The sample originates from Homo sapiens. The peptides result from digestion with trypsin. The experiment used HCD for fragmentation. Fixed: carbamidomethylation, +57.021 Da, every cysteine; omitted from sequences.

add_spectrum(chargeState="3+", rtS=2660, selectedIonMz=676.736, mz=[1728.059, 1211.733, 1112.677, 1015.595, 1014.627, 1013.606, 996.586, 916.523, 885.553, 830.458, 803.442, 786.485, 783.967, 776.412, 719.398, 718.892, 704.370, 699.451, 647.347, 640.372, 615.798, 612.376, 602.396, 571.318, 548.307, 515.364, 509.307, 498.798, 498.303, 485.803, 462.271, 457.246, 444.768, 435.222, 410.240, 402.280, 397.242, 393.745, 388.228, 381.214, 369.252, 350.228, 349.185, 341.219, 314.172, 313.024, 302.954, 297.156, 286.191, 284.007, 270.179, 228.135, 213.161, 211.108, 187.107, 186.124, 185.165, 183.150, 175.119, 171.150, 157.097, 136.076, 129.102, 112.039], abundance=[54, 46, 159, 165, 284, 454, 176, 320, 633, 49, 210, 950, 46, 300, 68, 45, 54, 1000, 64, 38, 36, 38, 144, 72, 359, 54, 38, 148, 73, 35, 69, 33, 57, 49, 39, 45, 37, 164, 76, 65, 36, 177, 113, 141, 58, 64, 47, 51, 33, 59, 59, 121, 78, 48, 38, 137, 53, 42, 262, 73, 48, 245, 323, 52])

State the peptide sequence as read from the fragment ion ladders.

The 3+ precursor ion, m/z 676.736, has neutral mass 2027.186 Da.

y ions, from the C-terminus, starting at water plus a proton (19.018):
y1 175.119: +156.101 = R
y3 402.280: +227.161 = a gap (could be K + V, in either order)
y4 515.364: +113.084 = L/I
y5 602.396: +87.032 = S
y6 699.451: +97.055 = P
y7 786.485: +87.034 = S
y8 885.553: +99.068 = V
y9 1013.606: +128.053 = Q
y10 1112.677: +99.071 = V
The last y ion falls 915.52 short of MH+, which corresponds to a gap of unknown composition

The b-ion series, read from the N-terminus, with a start of 1.007 (one proton):
b? 349.185: +348.178 = a gap of unknown composition
b? 462.271: +113.086 = L/I
b? 647.347: +185.076 = a gap (could be A + N, or G + Q, in either order)
b? 704.370: +57.023 = G
b? 803.442: +99.072 = V
b? 916.523: +113.081 = L/I
b? 1015.595: +99.072 = V

So far the sequence reads <348.178>L<185.076>GVLVQVSPSL<227.161>R, with masses in place of the unread parts. Mass does not tell L from I, so L stands for either.

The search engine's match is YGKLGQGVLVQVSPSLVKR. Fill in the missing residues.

348.178: YGK, 348.180 by calculation
185.076: GQ, 185.080 by calculation
227.161: VK, 227.163 by calculation
Calculated mass 2027.189 Da; observed 2027.186 Da.

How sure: confident
Interpreted peaks: 129.102 (internal GV-CO); 136.076 (Y immonium); 157.097 (internal GV); 175.119 (y_1); 185.165 (internal VL-CO); 186.124 (internal GK); 187.107 (internal VS); 213.161 (internal VL); 228.135 (internal VQ); 270.179 (internal GVL); 286.191 (y_2-NH3); 341.219 (y_6-H2O(2+)); 349.185 (b_3); 350.228 (y_6(2+)); 369.252 (internal GVLV); 393.745 (y_7(2+)); 397.242 (internal PSLV); 402.280 (y_3); 462.271 (b_4); 498.303 (y_9-H2O(2+)); 498.798 (y_9-NH3(2+)); 515.364 (y_4); 602.396 (y_5); 647.347 (b_6); 699.451 (y_6); 704.370 (b_7); 783.967 (y_15(2+)); 786.485 (y_7); 803.442 (b_8); 885.553 (y_8); 916.523 (b_9); 996.586 (y_9-NH3); 1013.606 (y_9); 1015.595 (b_10); 1112.677 (y_10)